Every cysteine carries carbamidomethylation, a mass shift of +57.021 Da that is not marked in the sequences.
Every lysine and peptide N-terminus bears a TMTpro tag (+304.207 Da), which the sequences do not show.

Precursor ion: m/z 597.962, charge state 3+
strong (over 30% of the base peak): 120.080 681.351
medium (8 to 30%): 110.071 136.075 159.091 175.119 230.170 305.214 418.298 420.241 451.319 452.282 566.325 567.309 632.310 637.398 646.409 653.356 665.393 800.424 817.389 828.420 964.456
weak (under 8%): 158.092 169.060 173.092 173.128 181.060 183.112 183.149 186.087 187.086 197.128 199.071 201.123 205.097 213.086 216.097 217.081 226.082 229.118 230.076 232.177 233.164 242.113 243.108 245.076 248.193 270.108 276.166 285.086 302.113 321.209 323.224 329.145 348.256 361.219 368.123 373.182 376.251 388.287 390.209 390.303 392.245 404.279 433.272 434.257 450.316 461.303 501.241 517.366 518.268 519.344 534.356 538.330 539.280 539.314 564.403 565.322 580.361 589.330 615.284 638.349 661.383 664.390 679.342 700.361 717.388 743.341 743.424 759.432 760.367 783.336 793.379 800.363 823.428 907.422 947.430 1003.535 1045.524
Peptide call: DFNFFGQNQNTR
Confidence: 99%
Modified residues: only the fixed ones
Elemental formula: C73[13C]7H115N21[15N]2O24
Calculated monoisotopic mass: 1790.8661 Da
Explained intensity: 53%
Bonds covered: 11 of 11
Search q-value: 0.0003
Organism: Mus musculus
Neutral mass: 1790.864 Da
Order taken from the database: none
Annotation: F immonium (120.080); y1-NH3 (158.092); y1 (175.119); internal GQ (186.087); internal FG (205.097); internal NT (216.097); internal QN (243.108); y2 (276.166); intact tag (305.214); y3-NH3 (373.182); y3 (390.209); a1 (392.245); b1 (420.241); y4-NH3 (501.241); y4 (518.268); a2 (539.314); b2 (567.309); y5-NH3 (615.284); y5 (632.310); a3 (653.356); b3 (681.351); y6-NH3 (743.341); y6 (760.367); y7-NH3 (800.363); a4 (800.424); y7 (817.389); b4 (828.420); y8-NH3 (947.430); y8 (964.456)

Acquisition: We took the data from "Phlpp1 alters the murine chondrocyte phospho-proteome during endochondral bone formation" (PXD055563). Organism(s): Mus musculus. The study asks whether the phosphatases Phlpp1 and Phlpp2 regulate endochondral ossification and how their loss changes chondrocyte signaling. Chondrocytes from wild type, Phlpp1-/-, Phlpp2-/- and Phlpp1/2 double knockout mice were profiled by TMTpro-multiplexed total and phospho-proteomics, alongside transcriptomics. The sample: material: chondrocytes; extract: total protein (unenriched); fraction: 11. Protein digestion was performed with trypsin. Tandem mass spectra were obtained on Orbitrap Fusion Lumos.